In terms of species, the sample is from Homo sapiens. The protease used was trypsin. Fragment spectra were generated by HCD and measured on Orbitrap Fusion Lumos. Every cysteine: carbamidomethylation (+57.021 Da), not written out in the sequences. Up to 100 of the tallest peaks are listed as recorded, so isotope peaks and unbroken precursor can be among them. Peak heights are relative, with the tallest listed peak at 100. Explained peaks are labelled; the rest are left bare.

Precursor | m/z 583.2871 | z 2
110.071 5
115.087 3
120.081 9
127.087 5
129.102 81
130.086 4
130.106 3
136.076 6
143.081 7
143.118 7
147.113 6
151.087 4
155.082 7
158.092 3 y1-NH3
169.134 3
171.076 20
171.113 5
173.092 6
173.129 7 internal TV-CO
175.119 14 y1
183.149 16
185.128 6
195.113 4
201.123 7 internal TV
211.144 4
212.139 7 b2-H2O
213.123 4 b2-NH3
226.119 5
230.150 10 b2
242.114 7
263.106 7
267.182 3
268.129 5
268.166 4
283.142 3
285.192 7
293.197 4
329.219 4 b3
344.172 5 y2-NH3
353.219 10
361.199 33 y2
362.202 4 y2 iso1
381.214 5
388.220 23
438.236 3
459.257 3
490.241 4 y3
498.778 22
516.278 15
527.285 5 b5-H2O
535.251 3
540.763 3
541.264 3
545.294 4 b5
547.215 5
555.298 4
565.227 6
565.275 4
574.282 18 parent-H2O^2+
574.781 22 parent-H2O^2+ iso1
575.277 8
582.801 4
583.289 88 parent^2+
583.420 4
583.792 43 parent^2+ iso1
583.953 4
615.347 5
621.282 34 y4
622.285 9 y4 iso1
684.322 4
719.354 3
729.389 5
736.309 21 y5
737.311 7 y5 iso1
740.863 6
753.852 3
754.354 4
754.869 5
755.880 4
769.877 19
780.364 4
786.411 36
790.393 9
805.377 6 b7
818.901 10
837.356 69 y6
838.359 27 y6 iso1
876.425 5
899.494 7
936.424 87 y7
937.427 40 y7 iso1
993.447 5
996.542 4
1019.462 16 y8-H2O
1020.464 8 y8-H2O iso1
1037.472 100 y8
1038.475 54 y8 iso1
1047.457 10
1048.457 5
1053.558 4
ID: KTVTDMEWR [99%]
PTMs: none; Theoretical neutral mass: 1164.5597 Da; Precursor error: -0.1 ppm; Intensity explained: 58%; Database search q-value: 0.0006; Protein: EMILIN-1 (EMILIN1, Q9Y6C2); Protein positions: 111-119; Order not shown by the fragments: none